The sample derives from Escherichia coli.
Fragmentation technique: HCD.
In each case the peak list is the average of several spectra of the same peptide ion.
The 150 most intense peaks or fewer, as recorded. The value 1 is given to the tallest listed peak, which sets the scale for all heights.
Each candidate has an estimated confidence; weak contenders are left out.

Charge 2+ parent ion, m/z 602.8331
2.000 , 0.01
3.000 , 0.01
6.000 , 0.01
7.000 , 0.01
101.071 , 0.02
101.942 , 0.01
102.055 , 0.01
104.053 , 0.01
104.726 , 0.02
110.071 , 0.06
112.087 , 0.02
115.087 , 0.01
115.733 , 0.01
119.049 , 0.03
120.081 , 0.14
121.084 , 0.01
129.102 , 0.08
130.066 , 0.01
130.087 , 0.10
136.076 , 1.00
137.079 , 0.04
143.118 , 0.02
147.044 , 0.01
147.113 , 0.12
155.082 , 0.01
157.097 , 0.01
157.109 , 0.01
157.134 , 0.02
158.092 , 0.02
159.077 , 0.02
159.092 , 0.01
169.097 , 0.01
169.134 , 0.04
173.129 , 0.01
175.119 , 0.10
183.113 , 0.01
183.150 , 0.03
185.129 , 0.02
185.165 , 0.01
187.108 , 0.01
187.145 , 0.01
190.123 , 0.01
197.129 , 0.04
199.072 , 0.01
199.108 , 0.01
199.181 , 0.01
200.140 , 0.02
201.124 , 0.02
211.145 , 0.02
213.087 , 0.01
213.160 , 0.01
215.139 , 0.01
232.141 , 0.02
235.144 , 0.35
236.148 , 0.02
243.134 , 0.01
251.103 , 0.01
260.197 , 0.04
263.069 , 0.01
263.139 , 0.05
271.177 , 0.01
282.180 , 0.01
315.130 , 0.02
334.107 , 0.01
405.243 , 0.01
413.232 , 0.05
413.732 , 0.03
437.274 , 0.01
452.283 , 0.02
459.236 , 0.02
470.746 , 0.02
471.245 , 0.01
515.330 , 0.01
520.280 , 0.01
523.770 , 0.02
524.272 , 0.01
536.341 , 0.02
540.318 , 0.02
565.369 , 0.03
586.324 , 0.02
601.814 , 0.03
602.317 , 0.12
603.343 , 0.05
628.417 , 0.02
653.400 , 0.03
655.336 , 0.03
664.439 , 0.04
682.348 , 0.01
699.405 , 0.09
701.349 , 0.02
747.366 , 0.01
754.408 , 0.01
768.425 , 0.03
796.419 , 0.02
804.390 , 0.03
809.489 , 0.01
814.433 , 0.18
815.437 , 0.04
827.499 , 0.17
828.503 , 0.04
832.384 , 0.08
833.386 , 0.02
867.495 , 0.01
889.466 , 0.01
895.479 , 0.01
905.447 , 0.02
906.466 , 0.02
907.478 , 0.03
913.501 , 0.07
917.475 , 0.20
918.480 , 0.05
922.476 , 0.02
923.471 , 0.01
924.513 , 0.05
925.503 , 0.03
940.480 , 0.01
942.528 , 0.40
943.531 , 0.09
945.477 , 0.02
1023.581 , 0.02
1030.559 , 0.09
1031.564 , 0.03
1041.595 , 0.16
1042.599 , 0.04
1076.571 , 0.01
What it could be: {"YVDYVLGILK with a sodium ion in place of a proton (+21.982 Da); the site is not settled": 0.99}
Taxon: Escherichia coli
Fragment annotation:
y1	169.097
y2	282.180
y4	452.283
y5	565.369
y6	664.439
y7	827.499
y8	942.528
y9	1041.595
b2	263.139
y8-18	924.513
y8-17	925.503
y9-18	1023.581
a2	235.144
internal VL-28	185.165
internal VL	213.160
imm Y	136.076
imm Y isotope	137.079
a2 isotope	236.148
y7 isotope	828.503
y8 isotope	943.531
y9 isotope	1042.599